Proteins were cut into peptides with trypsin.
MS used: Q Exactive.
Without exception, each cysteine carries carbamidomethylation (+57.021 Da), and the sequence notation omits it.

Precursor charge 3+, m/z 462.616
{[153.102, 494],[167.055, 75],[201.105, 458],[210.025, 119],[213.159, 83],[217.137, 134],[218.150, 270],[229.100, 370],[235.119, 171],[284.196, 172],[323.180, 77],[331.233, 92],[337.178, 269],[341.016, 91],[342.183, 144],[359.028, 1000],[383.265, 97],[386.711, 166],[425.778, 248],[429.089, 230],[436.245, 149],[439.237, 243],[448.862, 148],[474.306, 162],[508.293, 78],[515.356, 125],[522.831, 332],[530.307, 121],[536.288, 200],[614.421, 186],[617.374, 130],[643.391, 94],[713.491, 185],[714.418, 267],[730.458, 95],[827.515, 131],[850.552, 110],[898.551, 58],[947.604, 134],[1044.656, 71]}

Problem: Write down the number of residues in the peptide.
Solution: Length: 13 residues.

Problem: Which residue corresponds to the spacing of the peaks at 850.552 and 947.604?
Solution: They sit 97.052 apart, and that matches proline (P) (residue mass 97.053).

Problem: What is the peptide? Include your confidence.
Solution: PMLPPHVVLAIAK
Certainty: secure

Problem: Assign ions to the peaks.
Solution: 201.11 (a2); 229.10 (b2); 522.83 (y10++); 218.15 (y2); 337.18 (b6++); 425.78 (y8++); 439.24 (b4); 536.29 (b5); 614.42 (y6); 713.49 (y7); 284.20 (internal-VLA); 235.12 (internal-PH); 386.71 (b7++); 474.31 (y9++); 436.25 (b8++); 342.18 (b3); 947.60 (y9); 617.37 (internal-PHVVLA); 515.36 (y5); 530.31 (internal-PPHVV); 850.55 (y8); 383.27 (internal-VVLA); 643.39 (internal-PPHVVL); 331.23 (y3); 213.16 (internal-VL); 508.29 (a5); 1044.66 (y10)

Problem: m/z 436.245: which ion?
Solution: For m/z 436.245, the assignment is b8++: the first 8 residues (PMLPPHVV), charge 2+.